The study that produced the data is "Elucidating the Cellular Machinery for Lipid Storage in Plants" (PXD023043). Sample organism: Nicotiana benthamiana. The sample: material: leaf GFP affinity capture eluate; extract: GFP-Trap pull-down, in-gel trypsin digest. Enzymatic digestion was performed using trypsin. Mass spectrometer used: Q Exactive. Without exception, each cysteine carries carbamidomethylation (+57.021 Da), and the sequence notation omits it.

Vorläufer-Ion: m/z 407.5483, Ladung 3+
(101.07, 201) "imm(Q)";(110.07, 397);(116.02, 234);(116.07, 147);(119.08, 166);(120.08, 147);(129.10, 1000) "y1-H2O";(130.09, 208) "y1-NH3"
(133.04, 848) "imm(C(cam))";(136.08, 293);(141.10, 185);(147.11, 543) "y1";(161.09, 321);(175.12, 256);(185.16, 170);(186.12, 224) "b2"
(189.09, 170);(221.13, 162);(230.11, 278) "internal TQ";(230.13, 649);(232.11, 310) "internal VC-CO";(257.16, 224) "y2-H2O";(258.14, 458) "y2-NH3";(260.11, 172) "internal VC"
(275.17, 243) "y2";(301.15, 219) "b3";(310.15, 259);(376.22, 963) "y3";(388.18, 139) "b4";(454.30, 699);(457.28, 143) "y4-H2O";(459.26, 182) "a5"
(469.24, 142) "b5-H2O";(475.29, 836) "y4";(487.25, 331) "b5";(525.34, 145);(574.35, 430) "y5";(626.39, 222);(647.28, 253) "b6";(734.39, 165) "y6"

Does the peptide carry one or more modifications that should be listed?
The answer is no.

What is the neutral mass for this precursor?
It comes to 1219.623 Da, via (m/z − 1.00728) × 3.

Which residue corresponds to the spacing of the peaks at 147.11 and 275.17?
Taking the difference yields 128.06, in agreement with glutamine (Q), residue mass 128.06.

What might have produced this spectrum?
1. GKDSVCVVTQK (high, 99%)